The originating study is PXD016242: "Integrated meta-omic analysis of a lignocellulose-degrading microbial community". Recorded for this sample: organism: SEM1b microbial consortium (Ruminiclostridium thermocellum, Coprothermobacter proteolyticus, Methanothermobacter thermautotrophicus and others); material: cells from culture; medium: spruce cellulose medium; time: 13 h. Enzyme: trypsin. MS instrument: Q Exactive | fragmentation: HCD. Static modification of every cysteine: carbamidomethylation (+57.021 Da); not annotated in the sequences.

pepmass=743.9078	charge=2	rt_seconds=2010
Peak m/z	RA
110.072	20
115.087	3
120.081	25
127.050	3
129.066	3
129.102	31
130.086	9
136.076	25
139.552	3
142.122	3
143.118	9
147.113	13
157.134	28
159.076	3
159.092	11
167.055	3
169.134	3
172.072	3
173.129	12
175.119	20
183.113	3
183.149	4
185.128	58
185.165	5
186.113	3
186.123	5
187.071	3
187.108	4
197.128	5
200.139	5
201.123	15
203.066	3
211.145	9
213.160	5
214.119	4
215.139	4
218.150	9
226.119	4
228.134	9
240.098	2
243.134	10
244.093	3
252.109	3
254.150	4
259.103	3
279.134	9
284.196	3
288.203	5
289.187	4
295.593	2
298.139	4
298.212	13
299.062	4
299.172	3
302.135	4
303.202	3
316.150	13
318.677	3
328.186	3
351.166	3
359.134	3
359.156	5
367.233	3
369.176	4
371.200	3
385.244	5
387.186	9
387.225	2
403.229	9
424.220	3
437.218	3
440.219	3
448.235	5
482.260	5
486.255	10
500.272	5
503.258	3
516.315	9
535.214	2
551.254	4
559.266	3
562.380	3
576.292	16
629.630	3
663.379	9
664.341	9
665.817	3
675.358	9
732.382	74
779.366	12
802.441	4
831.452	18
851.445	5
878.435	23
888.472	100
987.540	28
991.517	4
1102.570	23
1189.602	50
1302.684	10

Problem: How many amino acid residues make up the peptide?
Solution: A total of 14 residues.

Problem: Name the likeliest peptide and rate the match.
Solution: LAISDVGVGVQCLR
Assignment confidence: 99%
Other candidates: none

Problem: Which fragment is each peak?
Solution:
  157.134 a(2)
  173.129 internal-IS-28
  175.119 y(1)
  183.113 internal-IS-18
  185.128 b(2)
  200.139 internal-VQ-28
  201.123 internal-IS
  203.066 internal-SD
  214.119 internal-GVG
  228.134 internal-VQ
  288.203 y(2)
  298.139 internal-ISD-18
  298.212 b(3)
  302.135 internal-SDV
  316.150 internal-ISD
  359.156 internal-SDVG
  367.233 b(4)-18
  385.244 b(4)
  387.186 internal-AISD
  448.235 y(3)
  482.260 b(5)-18
  500.272 b(5)
  559.266 y(4)-17
  576.292 y(4)
  675.358 y(5)
  732.382 y(6)
  831.452 y(7)
  888.472 y(8)
  987.540 y(9)
  1102.570 y(10)
  1189.602 y(11)
  1302.684 y(12)

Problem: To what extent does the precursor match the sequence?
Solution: Error in ppm: +2.5 (calculated m/z 743.9060).